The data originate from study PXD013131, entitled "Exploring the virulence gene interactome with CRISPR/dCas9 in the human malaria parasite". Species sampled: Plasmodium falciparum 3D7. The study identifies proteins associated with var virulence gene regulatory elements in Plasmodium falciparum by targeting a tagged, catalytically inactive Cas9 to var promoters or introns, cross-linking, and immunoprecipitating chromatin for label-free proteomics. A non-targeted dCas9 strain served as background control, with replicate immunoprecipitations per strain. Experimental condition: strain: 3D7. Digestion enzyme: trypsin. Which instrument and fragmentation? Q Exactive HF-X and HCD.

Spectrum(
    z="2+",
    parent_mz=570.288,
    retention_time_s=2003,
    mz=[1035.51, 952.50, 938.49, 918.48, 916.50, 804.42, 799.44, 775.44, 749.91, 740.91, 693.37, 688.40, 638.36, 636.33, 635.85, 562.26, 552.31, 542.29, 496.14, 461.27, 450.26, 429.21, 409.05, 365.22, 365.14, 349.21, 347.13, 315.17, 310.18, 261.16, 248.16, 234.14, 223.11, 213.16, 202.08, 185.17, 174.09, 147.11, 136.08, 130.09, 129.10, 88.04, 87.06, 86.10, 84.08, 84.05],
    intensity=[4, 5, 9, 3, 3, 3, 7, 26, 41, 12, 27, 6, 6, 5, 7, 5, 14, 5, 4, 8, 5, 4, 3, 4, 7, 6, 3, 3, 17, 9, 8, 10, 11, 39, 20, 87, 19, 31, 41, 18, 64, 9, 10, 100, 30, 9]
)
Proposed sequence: NSYSNINISK (firm)
Elemental formula: C48H78N14O18 | Calculated monoisotopic mass: 1138.5619 Da | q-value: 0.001
Marked peaks:
147.11: y1
234.14: y2
461.27: y4
688.40: y6
775.44: y7
938.49: y8
202.08: b2
365.14: b3
129.10: y1-H2O
130.09: y1-NH3
347.13: b3-H2O
87.06: a1
174.09: a2
315.17: internal-SNI
429.21: internal-SNIN
84.08: immonium K-NH3
86.10: immonium L/I
136.08: immonium Y